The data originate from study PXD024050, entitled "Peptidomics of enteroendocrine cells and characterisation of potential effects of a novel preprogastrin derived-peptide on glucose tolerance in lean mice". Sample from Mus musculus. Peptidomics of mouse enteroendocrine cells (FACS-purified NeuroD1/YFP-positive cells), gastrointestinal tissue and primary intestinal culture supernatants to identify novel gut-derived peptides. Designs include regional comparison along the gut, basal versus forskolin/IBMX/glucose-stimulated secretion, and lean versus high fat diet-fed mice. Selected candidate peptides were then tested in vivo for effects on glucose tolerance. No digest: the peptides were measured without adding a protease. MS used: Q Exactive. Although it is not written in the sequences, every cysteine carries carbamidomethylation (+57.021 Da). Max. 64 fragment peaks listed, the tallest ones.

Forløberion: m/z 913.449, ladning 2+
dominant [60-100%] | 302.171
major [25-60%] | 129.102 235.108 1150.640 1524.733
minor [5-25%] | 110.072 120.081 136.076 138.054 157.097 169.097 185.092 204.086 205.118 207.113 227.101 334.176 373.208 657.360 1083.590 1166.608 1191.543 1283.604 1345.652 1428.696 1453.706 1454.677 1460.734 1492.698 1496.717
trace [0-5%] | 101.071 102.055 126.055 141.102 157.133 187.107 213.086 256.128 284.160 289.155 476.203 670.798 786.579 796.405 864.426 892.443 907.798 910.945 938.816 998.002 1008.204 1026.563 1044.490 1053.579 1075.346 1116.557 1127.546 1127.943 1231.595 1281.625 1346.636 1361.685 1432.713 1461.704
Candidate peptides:
1. YAVFDM(ox)GNNRVGLAPSV - 0.99
Modified residues: oxidation on M6
Molecular formula: C80H124N22O25S
Cleavages seen: 10 of 16
Protein: Gastricsin (Pgc, Q9D7R7)
Protein positions: 376-392
Protein's organism: Mus musculus
Observed mass: 1824.883 Da
Order not fixed by the main ion series: Y1-A2, D5-M6, N8-V11, S16-V17
Fragment ions:
120.081 imm(F)
129.102 int(VG-CO)
136.076 imm(Y)
141.102 int(AP-CO)
157.097 int(VG)
169.097 int(AP)
185.092 int(PS)
187.107 y2-H2O
205.118 y2
207.113 a2
235.108 b2
256.128 int(APS)
284.160 y3-H2O
302.171 y3
334.176 b3
373.208 y4
670.798 b12++
796.405 y15++
1026.563 y10
1083.590 y11
1283.604 b11
1345.652 y13
1453.706 b13
1460.734 b14-CH4SO
1492.698 y14
1524.733 b14